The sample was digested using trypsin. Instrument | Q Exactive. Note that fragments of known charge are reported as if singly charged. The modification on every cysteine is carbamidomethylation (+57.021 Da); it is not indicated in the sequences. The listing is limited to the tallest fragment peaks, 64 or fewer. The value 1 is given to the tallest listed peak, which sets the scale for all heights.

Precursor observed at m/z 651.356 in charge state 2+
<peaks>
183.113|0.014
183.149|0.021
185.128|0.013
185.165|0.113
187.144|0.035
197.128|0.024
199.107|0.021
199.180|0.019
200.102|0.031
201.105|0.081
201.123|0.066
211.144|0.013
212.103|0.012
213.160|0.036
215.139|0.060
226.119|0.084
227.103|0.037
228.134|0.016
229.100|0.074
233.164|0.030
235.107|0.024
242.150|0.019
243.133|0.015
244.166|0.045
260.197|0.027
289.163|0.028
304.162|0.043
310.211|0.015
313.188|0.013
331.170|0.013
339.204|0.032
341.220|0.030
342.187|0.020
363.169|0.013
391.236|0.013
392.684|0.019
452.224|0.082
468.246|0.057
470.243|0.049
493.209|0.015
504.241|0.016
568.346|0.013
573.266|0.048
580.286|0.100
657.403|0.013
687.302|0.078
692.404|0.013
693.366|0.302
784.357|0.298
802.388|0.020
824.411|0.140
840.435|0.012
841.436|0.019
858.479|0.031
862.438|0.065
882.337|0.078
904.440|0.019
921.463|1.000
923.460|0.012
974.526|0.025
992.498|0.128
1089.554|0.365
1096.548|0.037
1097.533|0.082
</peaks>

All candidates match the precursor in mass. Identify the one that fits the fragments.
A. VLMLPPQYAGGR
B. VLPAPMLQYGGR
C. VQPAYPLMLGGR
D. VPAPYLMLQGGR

Candidate B: VLPAPMLQYGGR. The b and y ion matches total 3 for A, 10 for B, 2 for C and 3 for D.

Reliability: 99%
Annotated peaks: 183.149: int LP-CO; 185.165: a2; 201.105: int PM-CO; 211.144: int LP; 213.160: b2; 229.100: int PM; 242.150: int LQ; 289.163: y3; 310.211: b3; 342.187: int PML; 452.224: y4; 470.243: int PMLQ; 580.286: y5; 693.366: y6; 824.411: y7; 904.440: y8-NH3; 921.463: y8; 992.498: y9; 1089.554: y10